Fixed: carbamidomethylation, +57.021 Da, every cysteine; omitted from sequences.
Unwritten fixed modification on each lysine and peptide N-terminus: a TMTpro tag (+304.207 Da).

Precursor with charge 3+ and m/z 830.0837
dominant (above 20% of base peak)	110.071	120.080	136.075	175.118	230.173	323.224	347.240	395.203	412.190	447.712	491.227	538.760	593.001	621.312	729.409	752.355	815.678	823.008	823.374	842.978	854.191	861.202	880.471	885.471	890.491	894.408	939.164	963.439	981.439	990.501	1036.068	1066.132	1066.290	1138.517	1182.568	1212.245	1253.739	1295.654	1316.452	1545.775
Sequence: GGSDSDASLVITDLTLEDYGR (0.90)
Modified residues: only the fixed ones | Monoisotopic mass: 2487.2301 Da | Mass error: -0.3 ppm | Matched intensity: 32% | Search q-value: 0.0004 | Protein: Hyaluronan and proteoglycan link protein 1 (HAPLN1, P10915) | Position in protein: 116-136 | Neutral mass: 2487.229 Da | Stretches of unproven order: G1-D4, S5-D6, L9-V10, T12-T15, L16-D18, Y19-G20
Peak annotations: 823.37 = b6; 963.44 = b8-H2O; 395.20 = y3; 1182.57 = y10; 981.44 = b8; 894.41 = b7; 175.12 = y1; 1295.65 = y11; 752.36 = y6; 621.31 = b4; 136.08 = imm(Y)

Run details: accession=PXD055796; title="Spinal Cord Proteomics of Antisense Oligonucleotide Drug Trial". Sample source (organism): Homo sapiens. Protein cleavage by trypsin. Mass spectrometer: Orbitrap Astral. Fragmentation method: HCD.